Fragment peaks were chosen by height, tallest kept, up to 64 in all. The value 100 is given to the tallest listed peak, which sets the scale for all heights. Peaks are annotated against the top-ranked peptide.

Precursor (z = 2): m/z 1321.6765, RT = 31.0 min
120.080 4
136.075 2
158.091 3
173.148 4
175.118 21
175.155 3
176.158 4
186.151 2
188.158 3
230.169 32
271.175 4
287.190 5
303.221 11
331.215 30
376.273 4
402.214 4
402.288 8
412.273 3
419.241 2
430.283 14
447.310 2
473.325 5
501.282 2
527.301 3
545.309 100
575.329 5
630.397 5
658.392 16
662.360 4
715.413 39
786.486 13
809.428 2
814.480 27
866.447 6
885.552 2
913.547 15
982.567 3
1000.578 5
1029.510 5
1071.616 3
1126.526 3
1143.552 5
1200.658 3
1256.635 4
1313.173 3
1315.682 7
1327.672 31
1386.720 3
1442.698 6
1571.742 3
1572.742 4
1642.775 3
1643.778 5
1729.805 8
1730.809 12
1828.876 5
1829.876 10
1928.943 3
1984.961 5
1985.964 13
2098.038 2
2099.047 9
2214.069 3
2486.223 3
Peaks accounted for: y1 at 175.118, y3 at 419.241, y5 at 575.329, y6 at 662.360, y7 at 809.428, y8 at 866.447, y9 at 1029.510, y10 at 1143.552, y11 at 1256.635, y12 at 1327.672, y13 at 1442.698, y14 at 1571.742, y15 at 1642.775, y16 at 1729.805, y17 at 1828.876, y19 at 1984.961, y20 at 2098.038, b1 at 331.215, b2 at 430.283, b3 at 545.309, b4 at 658.392, b5 at 715.413, b6 at 814.480, b7 at 913.547, b8 at 1000.578, b9 at 1071.616, b10 at 1200.658, b11 at 1315.682, b12 at 1386.720, y1-NH3 at 158.091, y2-NH3 at 271.175, y3-NH3 at 402.214, y4-NH3 at 501.282, y10-NH3 at 1126.526, b2-H2O at 412.273, b3-H2O at 527.301, b8-H2O at 982.567, a1 at 303.221, a2 at 402.288, a4 at 630.397, a6 at 786.486, a7 at 885.552, precursor-NH3²⁺ at 1313.173, immonium F at 120.080, immonium Y at 136.075, intact tag at 230.169, y14+i at 1572.742, y15+i at 1643.778, y16+i at 1730.809, y17+i at 1829.876
Proposed peptide: [+229.1629]-TVDIGVVSAEDALNYGFSGVMLR
Estimated confidence: 99%
Other possibilities: n/a
Calculated mass: 2641.3624 Da; Precursor error: -9.1 ppm; Intensity explained: 89%; Bond coverage: 20 of 22; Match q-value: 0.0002; Order not fixed by the main ion series: G19-V20, M21-L22

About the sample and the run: They suggest casein labelled with tandem mass tags (TMT) and measured in four runs, possibly as a method or standard test. Peptides were produced with trypsin as the protease. The data were collected using HCD fragmentation.